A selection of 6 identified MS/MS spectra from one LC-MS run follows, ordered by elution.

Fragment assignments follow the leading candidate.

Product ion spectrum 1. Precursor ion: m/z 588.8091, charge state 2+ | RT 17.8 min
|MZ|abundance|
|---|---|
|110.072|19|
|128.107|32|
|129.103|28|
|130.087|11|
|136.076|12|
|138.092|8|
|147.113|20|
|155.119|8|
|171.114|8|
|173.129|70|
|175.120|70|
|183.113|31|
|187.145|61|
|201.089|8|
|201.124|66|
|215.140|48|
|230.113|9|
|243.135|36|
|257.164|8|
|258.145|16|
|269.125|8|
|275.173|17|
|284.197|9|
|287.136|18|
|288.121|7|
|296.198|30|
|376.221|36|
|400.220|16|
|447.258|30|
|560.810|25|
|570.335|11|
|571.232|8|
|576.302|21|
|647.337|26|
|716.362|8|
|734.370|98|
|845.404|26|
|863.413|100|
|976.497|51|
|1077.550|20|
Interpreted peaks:
  147.113 y_1 +K
  275.173 y_2 +Q
  376.221 y_3 +T
  447.258 y_4 +A
  576.302 y_5 +E
  647.337 y_6 +A
  734.370 y_7 +S
  863.413 y_8 +E
  976.497 y_9 +I
  1077.550 y_10 +T
  201.124 b_2 +VT
  129.103 y_1-H2O
  130.087 y_1-NH3
  257.164 y_2-H2O
  258.145 y_2-NH3
  716.362 y_7-H2O
  845.404 y_8-H2O
  183.113 b_2-H2O
  296.198 b_3-H2O
  173.129 a_2
  187.145 int. TI-CO
  201.089 int. AE
  215.140 int. TI
  230.113 int. TQ
  243.135 int. IE
  288.121 int. ESA
Interpretation: VTIESAEATQK
Assignment confidence: 99%
Could also be: none close
Formula: C49H85N13O20
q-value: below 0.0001

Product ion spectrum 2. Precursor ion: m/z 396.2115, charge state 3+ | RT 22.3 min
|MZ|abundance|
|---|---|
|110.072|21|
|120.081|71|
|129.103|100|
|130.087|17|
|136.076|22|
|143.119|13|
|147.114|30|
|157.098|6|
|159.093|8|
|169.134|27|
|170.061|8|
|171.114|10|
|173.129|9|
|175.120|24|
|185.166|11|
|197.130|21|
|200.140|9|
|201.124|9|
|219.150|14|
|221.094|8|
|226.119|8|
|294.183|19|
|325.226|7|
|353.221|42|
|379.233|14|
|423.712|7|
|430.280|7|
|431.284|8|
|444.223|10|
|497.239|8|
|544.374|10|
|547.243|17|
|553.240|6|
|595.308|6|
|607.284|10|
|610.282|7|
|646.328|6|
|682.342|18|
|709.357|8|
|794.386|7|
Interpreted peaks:
  147.114 y_1 +K
  294.183 y_2 +F
  610.282 y_5 +NSD
  709.357 y_6 +V
  423.712 y_7²⁺ +H
  157.098 b_2 +VG
  130.087 y_1-NH3
  129.103 a_2
  143.119 int. GL-CO
  171.114 int. GL
  110.072 immonium H
  120.081 immonium F
Interpretation: VGLAHVNSDFK
Assignment confidence: 99%
Could also be: none close
Formula: C53H83N15O16
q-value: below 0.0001

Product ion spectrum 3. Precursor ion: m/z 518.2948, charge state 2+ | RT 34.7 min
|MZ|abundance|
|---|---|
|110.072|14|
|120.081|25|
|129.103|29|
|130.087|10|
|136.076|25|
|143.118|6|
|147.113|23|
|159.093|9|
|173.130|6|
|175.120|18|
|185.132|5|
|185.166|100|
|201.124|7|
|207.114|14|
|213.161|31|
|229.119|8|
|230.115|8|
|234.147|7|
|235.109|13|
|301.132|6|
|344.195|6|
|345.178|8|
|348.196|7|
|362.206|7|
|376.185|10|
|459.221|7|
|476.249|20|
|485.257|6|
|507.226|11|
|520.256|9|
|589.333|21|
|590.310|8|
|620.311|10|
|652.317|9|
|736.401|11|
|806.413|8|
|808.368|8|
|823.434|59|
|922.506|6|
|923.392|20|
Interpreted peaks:
  147.113 y_1 +K
  234.147 y_2 +S
  362.206 y_3 +Q
  476.249 y_4 +N
  589.333 y_5 +L
  736.401 y_6 +F
  823.434 y_7 +S
  922.506 y_8 +V
  213.161 b_2 +LV
  129.103 y_1-H2O
  130.087 y_1-NH3
  344.195 y_3-H2O
  345.178 y_3-NH3
  459.221 y_4-NH3
  230.115 y_4-NH3²⁺
  806.413 y_7-NH3
  185.166 a_2
  207.114 int. SF-CO
  235.109 int. SF
  348.196 int. SFL
  120.081 immonium F
Interpretation: LVSFLNQSK
Assignment confidence: 99%
Could also be: none close
Formula: C47H78N12O14
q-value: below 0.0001

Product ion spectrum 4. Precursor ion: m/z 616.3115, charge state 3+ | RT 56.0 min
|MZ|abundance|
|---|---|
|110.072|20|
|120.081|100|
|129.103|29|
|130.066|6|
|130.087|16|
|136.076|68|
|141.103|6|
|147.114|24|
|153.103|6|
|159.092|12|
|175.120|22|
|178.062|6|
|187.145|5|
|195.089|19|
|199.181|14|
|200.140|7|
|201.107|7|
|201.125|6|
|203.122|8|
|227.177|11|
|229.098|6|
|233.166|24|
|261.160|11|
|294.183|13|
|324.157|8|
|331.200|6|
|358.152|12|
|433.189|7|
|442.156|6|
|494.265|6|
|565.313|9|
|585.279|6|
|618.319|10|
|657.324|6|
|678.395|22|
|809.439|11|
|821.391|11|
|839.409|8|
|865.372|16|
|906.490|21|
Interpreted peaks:
  147.114 y_1 +K
  261.160 y_2 +N
  865.372 y_7
  433.189 y_7²⁺
  227.177 b_2 +II
  129.103 y_1-H2O
  130.087 y_1-NH3
  199.181 a_2
  294.183 int. VPP
  324.157 int. PPE
  442.156 int. PDND
  494.265 int. PPELG
  657.324 int. PPELGY
  136.076 immonium Y
Interpretation: IIVPPELGYPDNDYNK
Assignment confidence: 90%
Could also be: none close
Formula: C85H127N19O27
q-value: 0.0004

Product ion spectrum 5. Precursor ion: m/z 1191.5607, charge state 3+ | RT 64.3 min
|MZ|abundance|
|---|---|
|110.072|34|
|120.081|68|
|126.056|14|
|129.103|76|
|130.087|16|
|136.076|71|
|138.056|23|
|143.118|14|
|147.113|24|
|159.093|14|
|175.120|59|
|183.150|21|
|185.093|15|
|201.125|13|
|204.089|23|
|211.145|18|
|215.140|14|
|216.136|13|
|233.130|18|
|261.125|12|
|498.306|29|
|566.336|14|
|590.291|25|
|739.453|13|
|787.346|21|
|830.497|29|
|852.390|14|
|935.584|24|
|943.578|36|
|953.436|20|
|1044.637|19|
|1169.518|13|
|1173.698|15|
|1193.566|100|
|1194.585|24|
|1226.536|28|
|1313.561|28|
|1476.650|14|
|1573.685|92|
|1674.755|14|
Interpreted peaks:
  175.120 y_1 +R
  590.291 y_5
  852.390 y_7 +FD
  953.436 y_8 +T
  1169.518 y_10 +SE
  1226.536 y_11 +G
  1313.561 y_12 +S
  1476.650 y_13 +Y
  1573.685 y_14 +P
  787.346 y_14²⁺
  1674.755 y_15 +T
  216.136 b_2 +SK
  183.150 int. PL-CO
  211.145 int. PL
  233.130 int. PY-CO
  261.125 int. PY
  566.336 int. PLQQV
  120.081 immonium F
  136.076 immonium Y
Interpretation: SKPLQQVVLDYDYTFTTPYSGSETFDTNAER
Assignment confidence: 90%
Could also be: none close
Formula: C159H234N38O56
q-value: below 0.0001

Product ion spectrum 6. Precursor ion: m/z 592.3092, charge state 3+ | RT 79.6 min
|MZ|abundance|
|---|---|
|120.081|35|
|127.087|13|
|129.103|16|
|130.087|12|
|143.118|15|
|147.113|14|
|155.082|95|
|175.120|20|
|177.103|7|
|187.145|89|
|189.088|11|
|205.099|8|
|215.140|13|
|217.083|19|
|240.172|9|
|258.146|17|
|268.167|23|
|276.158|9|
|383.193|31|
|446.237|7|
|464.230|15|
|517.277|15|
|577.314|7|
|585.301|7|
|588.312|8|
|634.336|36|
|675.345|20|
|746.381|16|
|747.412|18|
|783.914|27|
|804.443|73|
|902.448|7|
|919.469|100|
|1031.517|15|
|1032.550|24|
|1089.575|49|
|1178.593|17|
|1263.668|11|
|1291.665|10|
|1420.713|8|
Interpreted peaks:
  175.120 y_1 +R
  446.237 y_4 +AAE
  517.277 y_5 +A
  588.312 y_6 +A
  675.345 y_7 +S
  746.381 y_8 +A
  217.083 b_2 +SE
  189.088 a_2
Interpretation: SEVSSLIAELASAAAAER
Assignment confidence: 90%
Could also be: none close
Formula: C74H127N21O29
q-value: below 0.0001

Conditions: Cleavage enzyme: trypsin. Ion dissociation was performed by HCD.